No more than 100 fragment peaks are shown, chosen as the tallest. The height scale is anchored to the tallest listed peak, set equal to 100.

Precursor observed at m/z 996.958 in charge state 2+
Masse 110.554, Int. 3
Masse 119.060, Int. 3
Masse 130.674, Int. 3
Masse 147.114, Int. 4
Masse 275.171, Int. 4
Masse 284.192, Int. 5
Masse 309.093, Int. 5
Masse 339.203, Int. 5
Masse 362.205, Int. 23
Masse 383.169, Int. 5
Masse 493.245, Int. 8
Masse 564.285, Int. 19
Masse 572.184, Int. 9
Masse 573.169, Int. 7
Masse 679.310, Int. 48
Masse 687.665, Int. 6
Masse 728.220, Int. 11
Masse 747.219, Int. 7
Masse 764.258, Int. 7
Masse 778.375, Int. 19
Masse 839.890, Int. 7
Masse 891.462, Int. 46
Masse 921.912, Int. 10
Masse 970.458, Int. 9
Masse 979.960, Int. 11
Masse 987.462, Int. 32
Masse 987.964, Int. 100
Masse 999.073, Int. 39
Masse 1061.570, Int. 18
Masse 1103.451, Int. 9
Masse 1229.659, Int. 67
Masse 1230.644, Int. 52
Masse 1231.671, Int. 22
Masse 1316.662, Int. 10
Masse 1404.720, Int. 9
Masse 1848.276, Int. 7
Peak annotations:
y(1) 147.114
y(2) 275.171
y(3) 362.205
y(4) 493.245
y(5) 564.285
y(6) 679.310
y(7) 778.375
y(8) 891.462
y(10) 1061.570
y(12) 1229.659
y(13) 1316.662
y(16) 2+ 839.890
b(7) 764.258
b(5)-H2O 572.184
b(5)-NH3 573.169
b(7)-NH3 747.219
p-H2O 2+ 987.964
internal PAGI 339.203
Leading candidate: EANN(deam)C(cam)SSPAGILVDAMSQK (toss-up, 55%); else EAN(deam)NC(cam)SSPAGILVDAMSQK (toss-up, 40%)
Protein: Signal transducer and activator of transcription 5A (STAT5A, P42229)
Taxon: Homo sapiens
Precursor neutral mass: 1991.901 Da

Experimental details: The specimen is from Homo sapiens. The enzyme used for digestion was trypsin. Precursor fragmentation: HCD.